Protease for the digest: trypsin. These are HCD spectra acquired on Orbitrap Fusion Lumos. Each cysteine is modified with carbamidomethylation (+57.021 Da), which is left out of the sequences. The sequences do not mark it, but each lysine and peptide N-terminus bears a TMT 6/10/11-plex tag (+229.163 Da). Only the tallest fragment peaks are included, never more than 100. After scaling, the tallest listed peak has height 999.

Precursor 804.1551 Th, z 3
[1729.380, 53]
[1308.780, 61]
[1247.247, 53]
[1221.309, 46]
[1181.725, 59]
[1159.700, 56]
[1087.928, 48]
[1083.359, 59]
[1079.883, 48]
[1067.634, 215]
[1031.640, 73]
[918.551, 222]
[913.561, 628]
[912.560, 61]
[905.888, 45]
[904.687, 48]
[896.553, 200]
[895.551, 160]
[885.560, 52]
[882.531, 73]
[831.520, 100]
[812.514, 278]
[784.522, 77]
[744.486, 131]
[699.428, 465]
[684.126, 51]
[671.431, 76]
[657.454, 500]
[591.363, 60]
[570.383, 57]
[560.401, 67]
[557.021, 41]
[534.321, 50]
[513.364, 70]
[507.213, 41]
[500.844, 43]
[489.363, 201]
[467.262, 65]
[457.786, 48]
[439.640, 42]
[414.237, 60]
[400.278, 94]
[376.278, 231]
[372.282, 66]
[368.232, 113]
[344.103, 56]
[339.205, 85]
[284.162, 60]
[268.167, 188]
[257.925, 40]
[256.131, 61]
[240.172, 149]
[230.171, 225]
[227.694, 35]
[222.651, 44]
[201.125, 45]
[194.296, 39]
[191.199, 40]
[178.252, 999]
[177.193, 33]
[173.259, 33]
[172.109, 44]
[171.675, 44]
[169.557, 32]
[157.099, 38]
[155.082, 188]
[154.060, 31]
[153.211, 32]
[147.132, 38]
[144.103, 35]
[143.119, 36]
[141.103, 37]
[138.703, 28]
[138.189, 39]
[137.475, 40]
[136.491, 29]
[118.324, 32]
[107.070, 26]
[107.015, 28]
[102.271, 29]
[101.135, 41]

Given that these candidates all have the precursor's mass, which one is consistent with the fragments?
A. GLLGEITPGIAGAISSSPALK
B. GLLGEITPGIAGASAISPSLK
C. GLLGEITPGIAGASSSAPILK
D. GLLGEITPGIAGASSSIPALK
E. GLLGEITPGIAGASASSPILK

A (GLLGEITPGIAGAISSSPALK). Matches (b and y ions) = 17 for A, 12 for B, 12 for C, 14 for D and 12 for E.

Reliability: 99%
Peak annotations: {"376.278": "y1", "489.363": "y2", "560.401": "y3", "657.454": "y4", "744.486": "y5", "831.520": "y6", "918.551": "y7", "1031.640": "y8", "1159.700": "y10", "400.278": "b2", "513.364": "b3", "570.383": "b4", "699.428": "b5", "812.514": "b6", "913.561": "b7", "1067.634": "b9", "1308.780": "b12", "895.551": "b7-H2O", "372.282": "a2", "671.431": "a5", "784.522": "a6", "155.082": "PG internal", "201.125": "IS internal", "256.131": "TPG internal", "268.167": "PGI internal", "339.205": "PGIA internal", "467.262": "PGIAGA internal", "230.171": "tag ion"}